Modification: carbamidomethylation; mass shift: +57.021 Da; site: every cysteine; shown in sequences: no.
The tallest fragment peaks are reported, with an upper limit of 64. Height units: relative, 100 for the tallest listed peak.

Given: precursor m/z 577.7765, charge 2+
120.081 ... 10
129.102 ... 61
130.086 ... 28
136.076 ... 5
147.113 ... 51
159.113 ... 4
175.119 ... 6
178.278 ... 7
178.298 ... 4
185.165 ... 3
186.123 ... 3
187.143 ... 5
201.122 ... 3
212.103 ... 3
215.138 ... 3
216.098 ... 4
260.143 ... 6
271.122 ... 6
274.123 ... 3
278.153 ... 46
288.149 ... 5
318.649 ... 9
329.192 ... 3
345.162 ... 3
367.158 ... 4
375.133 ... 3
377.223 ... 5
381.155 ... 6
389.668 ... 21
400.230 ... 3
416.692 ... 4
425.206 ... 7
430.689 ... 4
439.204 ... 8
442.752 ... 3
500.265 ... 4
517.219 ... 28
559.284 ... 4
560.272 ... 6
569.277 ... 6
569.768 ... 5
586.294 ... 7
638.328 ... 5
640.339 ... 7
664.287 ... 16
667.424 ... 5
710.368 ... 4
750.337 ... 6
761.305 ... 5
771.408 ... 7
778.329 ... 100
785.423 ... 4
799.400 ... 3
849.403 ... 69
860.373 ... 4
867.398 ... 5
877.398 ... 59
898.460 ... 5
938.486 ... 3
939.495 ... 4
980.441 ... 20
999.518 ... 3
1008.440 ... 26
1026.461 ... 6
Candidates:
1. MRNDFNVMK (99%)
Modifications: none
Formula: C48H79N15O14S2
Precursor mass error: +1.0 ppm
Matched intensity: 77%
Backbone bonds with an ion: 6 of 8
Precursor neutral mass: 1153.538 Da
Order not fixed by the main ion series: M1-R2, N3-D4
Identified fragments:
ion	m/z
b6	778.33
a7	849.40
y1-H2O	129.10
b7	877.40
y1	147.11
y2	278.15
y1-NH3	130.09
b4	517.22
b8	1008.44
b6(2+)	389.67
a8	980.44
b5	664.29
imm. F	120.08
b7(2+)	439.20
b6-NH3(2+)	381.16
a6	750.34
b2-NH3	271.12
y2-H2O	260.14
y5	638.33
y3	377.22
b6-NH3	761.31
b2	288.15
y7	867.40
b7-NH3	860.37
b7-NH3(2+)	430.69

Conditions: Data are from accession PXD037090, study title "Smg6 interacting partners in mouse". organism=Mus musculus. The sample: material: chromatoid body from testis; genotype: control (Smg6 floxed, Ngn3-Cre negative); extract: DDX4 immunoprecipitation (chromatoid body isolation). The digestion used trypsin. Precursors were fragmented using HCD; instrument: LTQ Orbitrap Elite.